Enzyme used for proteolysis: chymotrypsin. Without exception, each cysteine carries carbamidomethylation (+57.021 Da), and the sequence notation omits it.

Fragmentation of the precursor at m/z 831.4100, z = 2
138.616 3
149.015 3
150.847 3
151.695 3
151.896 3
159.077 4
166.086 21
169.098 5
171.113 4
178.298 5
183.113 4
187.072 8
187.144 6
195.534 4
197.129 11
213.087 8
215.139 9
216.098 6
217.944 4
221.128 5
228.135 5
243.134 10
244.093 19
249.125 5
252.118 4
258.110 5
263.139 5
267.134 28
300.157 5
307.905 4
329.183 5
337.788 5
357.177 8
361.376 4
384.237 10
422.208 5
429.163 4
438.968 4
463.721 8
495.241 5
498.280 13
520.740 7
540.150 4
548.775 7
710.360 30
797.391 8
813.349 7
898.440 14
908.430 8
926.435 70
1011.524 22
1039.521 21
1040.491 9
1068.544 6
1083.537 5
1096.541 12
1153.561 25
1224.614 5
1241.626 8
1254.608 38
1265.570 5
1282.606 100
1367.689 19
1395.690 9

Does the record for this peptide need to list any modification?
No, none to report.

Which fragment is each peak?
166.09,y1
267.13,y2
228.14,b2
384.24,b3
498.28,b4
710.36,b6
797.39,b7
926.44,b8
463.72,b8++
1039.52,b9
1096.54,b10
548.78,b10++
1153.56,b11
1282.61,b12
1395.69,b13
249.13,y2-H2O
908.43,b8-H2O
1265.57,b12-NH3
898.44,a8
1011.52,a9
1068.54,a10
1254.61,a12
1367.69,a13
159.08,internal GE-CO
171.11,internal IG
187.07,internal GE
187.14,internal IT-CO
197.13,internal IT-H2O
213.09,internal PD
215.14,internal IT
243.13,internal EI
244.09,internal GGE
300.16,internal EIG
357.18,internal EIGG
429.16,internal PDSE

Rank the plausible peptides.
LNRNPDSEIGGEITF
Conf.: firm

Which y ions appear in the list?
y1 and y2.

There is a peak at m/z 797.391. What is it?
Ion: b7. m/z: 797.391. Corresponds to the first 7 residues (LNRNPDS), charge 1+.

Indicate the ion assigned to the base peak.
The peak at m/z 1282.606 comes from b12, that is, the first 12 residues (LNRNPDSEIGGE), charge 1+.